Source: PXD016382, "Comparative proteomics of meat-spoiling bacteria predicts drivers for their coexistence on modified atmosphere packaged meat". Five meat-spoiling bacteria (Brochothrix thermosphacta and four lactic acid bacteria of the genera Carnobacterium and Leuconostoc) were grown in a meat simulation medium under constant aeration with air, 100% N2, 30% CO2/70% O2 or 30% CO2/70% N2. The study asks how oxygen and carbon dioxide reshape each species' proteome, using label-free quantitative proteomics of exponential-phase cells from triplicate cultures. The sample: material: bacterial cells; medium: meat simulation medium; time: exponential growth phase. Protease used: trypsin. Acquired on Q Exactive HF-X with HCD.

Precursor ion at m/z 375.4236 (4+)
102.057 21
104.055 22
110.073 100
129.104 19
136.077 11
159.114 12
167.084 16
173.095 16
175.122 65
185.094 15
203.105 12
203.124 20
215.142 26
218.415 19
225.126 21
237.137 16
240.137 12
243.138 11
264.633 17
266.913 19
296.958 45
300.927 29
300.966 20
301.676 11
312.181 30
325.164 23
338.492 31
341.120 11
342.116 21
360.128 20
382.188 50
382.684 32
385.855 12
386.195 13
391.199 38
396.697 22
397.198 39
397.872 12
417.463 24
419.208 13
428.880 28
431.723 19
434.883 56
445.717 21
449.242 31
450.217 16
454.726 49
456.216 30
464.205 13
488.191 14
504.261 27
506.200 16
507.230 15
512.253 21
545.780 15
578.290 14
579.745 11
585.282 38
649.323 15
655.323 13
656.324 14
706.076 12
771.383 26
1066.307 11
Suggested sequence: QM[Oxidation]TEMVNAEHHR 85% or QMTEM[Oxidation]VNAEHHR 10%
The site of the modification is ambiguous.
Molecular formula: C59H95N21O21S2
Monoisotopic mass: 1497.6453 Da
Share of listed intensity explained: 31%
Observed mass: 1497.665 Da
Stretches of unproven order: Q1-E4
Interpreted peaks (first sequence):
* 102.057 = E immonium
* 104.055 = M immonium
* 110.073 = H immonium
* 175.122 = y1
* 225.126 = y3++
* 312.181 = y2
* 325.164 = y5++
* 360.128 = b3-NH3
* 382.188 = y6++
* 431.723 = y7++
* 449.242 = y3
* 488.191 = b4-H2O
* 506.200 = b4
* 578.290 = y4
* 649.323 = y5